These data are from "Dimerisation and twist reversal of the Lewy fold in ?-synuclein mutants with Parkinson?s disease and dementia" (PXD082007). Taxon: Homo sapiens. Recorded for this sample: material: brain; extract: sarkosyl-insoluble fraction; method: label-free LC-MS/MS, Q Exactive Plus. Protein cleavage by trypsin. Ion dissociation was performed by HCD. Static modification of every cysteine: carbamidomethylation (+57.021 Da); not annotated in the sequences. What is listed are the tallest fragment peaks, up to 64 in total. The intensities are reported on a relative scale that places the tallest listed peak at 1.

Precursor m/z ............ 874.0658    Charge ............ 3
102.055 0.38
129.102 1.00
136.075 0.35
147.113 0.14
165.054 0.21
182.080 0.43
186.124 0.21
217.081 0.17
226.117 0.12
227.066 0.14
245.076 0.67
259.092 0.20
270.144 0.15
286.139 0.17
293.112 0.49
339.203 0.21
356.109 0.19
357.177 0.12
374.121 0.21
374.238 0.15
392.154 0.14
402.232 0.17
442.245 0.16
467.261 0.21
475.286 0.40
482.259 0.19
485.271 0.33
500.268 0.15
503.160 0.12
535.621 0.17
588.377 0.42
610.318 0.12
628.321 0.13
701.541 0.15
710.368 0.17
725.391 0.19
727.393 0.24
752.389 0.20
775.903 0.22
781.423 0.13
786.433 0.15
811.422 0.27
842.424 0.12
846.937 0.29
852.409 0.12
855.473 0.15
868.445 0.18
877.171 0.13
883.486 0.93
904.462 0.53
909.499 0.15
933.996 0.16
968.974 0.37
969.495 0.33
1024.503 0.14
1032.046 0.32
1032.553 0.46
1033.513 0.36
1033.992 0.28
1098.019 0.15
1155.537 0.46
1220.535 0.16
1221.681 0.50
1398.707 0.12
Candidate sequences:
- KSPATPQAKPDGVTATAADEEEDEY - 99%
Monoisotopic mass: 2619.1824 Da; Error: -2.6 ppm; Explained intensity: 36%; Backbone bonds with an ion: 14 of 24; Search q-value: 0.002; From protein: Gamma-soluble NSF attachment protein (NAPG, Q99747); Location: 283-307; Taxon: Homo sapiens; Specificity: one end was not made by the enzyme
Identified fragments: 904.462: b19 2+ | 293.112: y2-H2O | 1155.537: b23 2+ | 182.080: y1 | 102.055: immonium E | 968.974: b20 2+ | 1033.513: b21 2+ | 136.075: immonium Y | 485.271: b5 | 846.937: b18 2+ | 811.422: b17 2+ | 775.903: b16 2+ | 467.261: b5-H2O | 725.391: b15 2+ | 710.368: b7 | 1098.019: b22 2+ | 909.499: b9 | 270.144: int. PAT | 1024.503: b21-H2O 2+ | 781.423: b8 | 503.160: int. DEEE | 357.177: int. SPAT